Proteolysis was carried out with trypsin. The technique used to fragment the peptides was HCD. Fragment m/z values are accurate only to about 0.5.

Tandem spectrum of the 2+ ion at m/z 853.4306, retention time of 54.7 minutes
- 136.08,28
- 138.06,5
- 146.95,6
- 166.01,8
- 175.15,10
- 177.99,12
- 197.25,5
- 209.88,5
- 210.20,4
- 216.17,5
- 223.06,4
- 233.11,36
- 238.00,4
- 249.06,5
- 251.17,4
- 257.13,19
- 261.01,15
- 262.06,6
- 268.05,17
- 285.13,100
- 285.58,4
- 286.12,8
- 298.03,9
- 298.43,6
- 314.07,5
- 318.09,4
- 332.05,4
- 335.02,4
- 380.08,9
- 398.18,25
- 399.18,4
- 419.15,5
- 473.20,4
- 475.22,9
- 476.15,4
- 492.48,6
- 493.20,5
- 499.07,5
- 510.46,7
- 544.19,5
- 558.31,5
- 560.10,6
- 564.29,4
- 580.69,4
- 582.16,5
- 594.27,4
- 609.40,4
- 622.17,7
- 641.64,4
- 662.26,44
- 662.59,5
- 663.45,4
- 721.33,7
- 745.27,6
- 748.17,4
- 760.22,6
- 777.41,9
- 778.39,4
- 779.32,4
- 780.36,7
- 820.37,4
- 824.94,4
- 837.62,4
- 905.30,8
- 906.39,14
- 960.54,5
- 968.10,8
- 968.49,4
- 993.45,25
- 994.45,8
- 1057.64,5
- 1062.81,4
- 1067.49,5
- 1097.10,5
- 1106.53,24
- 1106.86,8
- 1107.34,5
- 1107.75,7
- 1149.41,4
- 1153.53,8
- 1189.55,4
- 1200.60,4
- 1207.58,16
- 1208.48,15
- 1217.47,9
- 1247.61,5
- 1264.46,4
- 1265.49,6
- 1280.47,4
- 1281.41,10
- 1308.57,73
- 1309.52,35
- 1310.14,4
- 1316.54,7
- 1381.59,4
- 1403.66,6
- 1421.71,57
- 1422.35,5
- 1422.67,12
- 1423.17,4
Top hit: FHITTLSEDAVGPYR (confidence 99%)
Modified residues: none | Formula: C77H116N20O24 | Monoisotopic mass: 1704.8471 Da | Mass error: -0.3 ppm | Bond coverage: 9 of 14 | Precursor neutral mass: 1704.847 Da | Order taken from the database: F1-H2, A10-Y14
Labelled peaks:
m/z 136.08: Y immonium
m/z 175.15: y1
m/z 257.13: a2
m/z 268.05: b2-NH3
m/z 285.13: b2
m/z 380.08: b3-H2O or y7-H2O^2
m/z 398.18: b3
m/z 399.18: b3 13C
m/z 475.22: y4-NH3
m/z 662.26: y6
m/z 777.41: y7
m/z 778.39: y7 13C
m/z 906.39: y8
m/z 993.45: y9
m/z 994.45: y9 13C
m/z 1106.53: y10
m/z 1189.55: y11-H2O
m/z 1207.58: y11
m/z 1208.48: y11 13C
m/z 1308.57: y12
m/z 1309.52: y12 13C
m/z 1403.66: y13-H2O
m/z 1421.71: y13